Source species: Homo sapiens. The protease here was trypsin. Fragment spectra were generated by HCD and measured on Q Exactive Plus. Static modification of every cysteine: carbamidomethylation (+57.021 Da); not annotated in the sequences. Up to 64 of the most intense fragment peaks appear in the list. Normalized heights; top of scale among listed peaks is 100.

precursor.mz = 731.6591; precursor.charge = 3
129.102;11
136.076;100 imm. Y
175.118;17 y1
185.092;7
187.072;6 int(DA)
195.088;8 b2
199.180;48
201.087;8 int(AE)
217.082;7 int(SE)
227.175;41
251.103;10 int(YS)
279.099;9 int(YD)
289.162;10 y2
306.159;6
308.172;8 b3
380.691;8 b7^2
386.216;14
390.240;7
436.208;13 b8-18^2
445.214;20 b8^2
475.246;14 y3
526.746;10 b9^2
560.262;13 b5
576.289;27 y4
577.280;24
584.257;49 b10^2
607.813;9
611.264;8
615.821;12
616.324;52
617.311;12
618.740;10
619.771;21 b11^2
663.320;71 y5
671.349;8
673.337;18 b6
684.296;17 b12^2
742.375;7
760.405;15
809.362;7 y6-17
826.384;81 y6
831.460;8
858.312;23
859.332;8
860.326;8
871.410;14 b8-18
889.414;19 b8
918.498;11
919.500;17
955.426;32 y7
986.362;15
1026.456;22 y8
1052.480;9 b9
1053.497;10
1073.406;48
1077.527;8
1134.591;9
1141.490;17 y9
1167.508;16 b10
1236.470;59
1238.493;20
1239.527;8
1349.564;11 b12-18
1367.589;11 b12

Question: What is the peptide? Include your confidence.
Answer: GHLHDLSEYDAEYSTWNR (confidence 99%)

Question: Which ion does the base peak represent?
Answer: The peak at m/z 136.076 comes from imm. Y, that is, the immonium ion of tyrosine.

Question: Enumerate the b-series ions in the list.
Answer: b2, b3, b5, b6, b7, b8, b9, b10, b11 and b12.

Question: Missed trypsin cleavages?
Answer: Zero.

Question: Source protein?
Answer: Splicing factor, suppressor of white-apricot homolog (SFSWAP, Q12872), residues 78 to 95.